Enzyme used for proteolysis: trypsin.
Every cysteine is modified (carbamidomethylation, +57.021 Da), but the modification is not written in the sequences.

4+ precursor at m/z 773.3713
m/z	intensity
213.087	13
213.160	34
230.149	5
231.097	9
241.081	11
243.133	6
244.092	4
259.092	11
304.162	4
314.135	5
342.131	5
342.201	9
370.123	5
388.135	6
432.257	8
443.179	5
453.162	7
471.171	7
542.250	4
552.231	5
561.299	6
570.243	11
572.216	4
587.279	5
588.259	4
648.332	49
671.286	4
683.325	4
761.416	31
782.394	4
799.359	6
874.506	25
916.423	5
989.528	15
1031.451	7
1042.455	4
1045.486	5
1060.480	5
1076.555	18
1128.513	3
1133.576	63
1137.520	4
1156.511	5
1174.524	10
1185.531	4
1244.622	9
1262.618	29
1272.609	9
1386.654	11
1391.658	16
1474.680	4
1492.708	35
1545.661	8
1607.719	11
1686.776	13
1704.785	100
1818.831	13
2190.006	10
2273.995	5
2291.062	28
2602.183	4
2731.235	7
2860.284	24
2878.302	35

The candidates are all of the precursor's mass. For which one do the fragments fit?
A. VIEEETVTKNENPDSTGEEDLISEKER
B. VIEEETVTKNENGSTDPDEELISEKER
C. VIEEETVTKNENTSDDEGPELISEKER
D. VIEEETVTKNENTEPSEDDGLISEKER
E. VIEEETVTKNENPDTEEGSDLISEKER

Which one? E, VIEEETVTKNENPDTEEGSDLISEKER. b and y ions that find a matching peak: 19 for A, 16 for B, 16 for C, 17 for D and 23 for E.

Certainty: secure, 99%
Annotated peaks: [(213.087, "int. PD"), (213.160, "b2"), (230.149, "int. TK"), (231.097, "int. ET"), (241.081, "int. EE-H2O"), (243.133, "int. IE"), (244.092, "int. NE"), (259.092, "int. EE"), (304.162, "y2"), (314.135, "int. PDT"), (342.201, "b3"), (370.123, "int. EEE-H2O"), (388.135, "int. EEE"), (432.257, "y3"), (443.179, "int. PDTE"), (561.299, "y4"), (572.216, "int. PDTEE"), (648.332, "y5"), (683.325, "b6-H2O"), (761.416, "y6"), (782.394, "b7-H2O"), (874.506, "y7"), (989.528, "y8"), (1031.451, "y18++"), (1042.455, "b19-H2O++"), (1076.555, "y9"), (1133.576, "y10"), (1137.520, "y20-NH3++"), (1156.511, "b21-H2O++"), (1244.622, "y11-H2O"), (1262.618, "y11"), (1272.609, "b11"), (1386.654, "b12"), (1391.658, "y12"), (1474.680, "y13-H2O"), (1492.708, "y13"), (1607.719, "y14"), (1686.776, "y15-H2O"), (1704.785, "y15"), (1818.831, "y16"), (2190.006, "y19"), (2291.062, "y20"), (2602.183, "y23-H2O"), (2731.235, "y24-H2O"), (2860.284, "y25-H2O"), (2878.302, "y25")]